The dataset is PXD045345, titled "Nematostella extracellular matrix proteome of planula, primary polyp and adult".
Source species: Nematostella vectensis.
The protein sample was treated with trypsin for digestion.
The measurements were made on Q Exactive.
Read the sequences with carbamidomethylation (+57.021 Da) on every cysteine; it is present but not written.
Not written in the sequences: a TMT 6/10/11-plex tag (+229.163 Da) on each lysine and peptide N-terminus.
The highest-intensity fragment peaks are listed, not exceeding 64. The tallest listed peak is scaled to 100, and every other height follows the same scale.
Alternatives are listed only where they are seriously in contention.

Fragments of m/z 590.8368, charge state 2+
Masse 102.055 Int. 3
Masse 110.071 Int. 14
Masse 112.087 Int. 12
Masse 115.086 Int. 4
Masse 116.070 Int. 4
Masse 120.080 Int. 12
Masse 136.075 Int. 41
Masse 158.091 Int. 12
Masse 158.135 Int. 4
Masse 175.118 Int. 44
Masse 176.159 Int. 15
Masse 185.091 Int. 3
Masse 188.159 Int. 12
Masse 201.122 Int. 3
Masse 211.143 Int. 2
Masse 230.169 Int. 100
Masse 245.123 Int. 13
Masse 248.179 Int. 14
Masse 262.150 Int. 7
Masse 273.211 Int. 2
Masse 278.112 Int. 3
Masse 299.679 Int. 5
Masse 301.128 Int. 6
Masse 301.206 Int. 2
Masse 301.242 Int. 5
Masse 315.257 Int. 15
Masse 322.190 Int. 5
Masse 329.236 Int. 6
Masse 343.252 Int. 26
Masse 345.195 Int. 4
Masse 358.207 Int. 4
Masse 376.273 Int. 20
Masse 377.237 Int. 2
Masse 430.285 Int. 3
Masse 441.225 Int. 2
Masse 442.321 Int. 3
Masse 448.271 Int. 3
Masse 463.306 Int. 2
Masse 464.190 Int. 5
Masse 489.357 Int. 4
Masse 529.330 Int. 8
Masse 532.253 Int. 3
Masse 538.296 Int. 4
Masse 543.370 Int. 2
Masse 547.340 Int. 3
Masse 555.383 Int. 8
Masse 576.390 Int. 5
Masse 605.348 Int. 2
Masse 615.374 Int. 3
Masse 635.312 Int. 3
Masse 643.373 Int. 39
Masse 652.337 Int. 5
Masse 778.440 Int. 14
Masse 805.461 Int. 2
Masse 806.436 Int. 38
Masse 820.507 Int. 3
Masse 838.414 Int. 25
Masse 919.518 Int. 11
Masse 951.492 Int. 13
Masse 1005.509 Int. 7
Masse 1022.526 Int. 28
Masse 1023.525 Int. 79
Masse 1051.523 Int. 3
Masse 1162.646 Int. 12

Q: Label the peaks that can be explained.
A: 175.118 [y1], 262.150 [y2], 538.296 [y4], 652.337 [y5], 838.414 [y6], 343.252 [b1], 529.330 [b2], 643.373 [b3], 806.436 [b4], 919.518 [b5], 158.091 [y1-NH3], 245.123 [y2-NH3], 358.207 [y3-NH3], 635.312 [y5-NH3], 315.257 [a1], 615.374 [a3], 778.440 [a4], 464.190 [internal-WNY], 112.087 [immonium R-NH3], 136.075 [immonium Y], 230.169 [whole tag]

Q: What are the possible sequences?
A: LWNYISR
Assignment confidence: 99%

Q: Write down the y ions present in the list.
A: y1, y2, y4, y5 and y6.

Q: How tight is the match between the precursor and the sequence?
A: The mass error is -1.1 ppm, as the calculated m/z is 590.8374.

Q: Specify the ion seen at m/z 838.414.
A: The annotation at m/z 838.414 is y6, which stands for the last 6 residues (WNYISR), charge 1+.